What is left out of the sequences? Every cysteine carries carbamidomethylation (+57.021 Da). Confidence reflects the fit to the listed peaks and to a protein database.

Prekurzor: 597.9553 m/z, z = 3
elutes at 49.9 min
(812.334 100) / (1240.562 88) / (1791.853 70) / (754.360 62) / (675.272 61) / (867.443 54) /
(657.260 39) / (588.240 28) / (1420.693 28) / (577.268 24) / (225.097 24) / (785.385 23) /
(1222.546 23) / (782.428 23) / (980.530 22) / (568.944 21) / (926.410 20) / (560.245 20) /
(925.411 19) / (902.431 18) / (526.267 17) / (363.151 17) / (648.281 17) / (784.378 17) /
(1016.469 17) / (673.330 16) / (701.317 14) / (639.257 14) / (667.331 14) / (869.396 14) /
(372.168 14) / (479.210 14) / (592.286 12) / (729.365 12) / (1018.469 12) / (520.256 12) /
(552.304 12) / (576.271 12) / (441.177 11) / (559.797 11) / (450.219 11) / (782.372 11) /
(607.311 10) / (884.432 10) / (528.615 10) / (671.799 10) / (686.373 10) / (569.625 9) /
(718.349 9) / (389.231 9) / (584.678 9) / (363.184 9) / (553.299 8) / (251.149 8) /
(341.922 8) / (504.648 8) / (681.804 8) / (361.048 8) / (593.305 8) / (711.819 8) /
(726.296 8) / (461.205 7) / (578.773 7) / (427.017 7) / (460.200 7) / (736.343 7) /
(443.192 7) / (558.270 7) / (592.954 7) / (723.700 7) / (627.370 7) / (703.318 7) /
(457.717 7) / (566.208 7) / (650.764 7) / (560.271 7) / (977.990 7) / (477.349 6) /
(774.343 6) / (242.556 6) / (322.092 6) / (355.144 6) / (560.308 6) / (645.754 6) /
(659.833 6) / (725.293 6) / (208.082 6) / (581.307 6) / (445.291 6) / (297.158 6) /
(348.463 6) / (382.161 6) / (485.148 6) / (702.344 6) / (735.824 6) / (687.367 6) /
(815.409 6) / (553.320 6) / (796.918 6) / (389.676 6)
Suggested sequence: SHFSSEHLLSDYLEK
Reliability: 0.99
Modified residues: none | Formula: C80H118N20O27 | Calculated monoisotopic mass: 1790.8475 Da | Precursor error: -1.9 ppm | Share of listed intensity explained: 49% | Backbone bonds with an ion: 9 of 14 | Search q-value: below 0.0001 | Neutral mass: 1790.844 Da | Residues the ladder does not order: S4-E6, Y12-K15
Fragment assignments: b7 at 812.334 | b11 at 1240.562 | parent at 1791.853 | y6 at 754.360 | b6 at 675.272 | y7 at 867.443 | b6-H2O at 657.260 | y12 at 1420.693 | b2 at 225.097 | b11-H2O at 1222.546 | y8 at 980.530 | y14³⁺ at 568.944 | b8 iso1 at 926.410 | b8 at 925.411 | y13²⁺ at 784.378 | y5 at 667.331 | b3 at 372.168 | LSDY internal at 479.210 | parent-NH3³⁺ at 592.286 | y4 at 552.304 | HL internal at 251.149 | y6-H2O at 736.343 | y12-NH3²⁺ at 702.344

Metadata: Digestion: trypsin. Instrument | timsTOF Pro.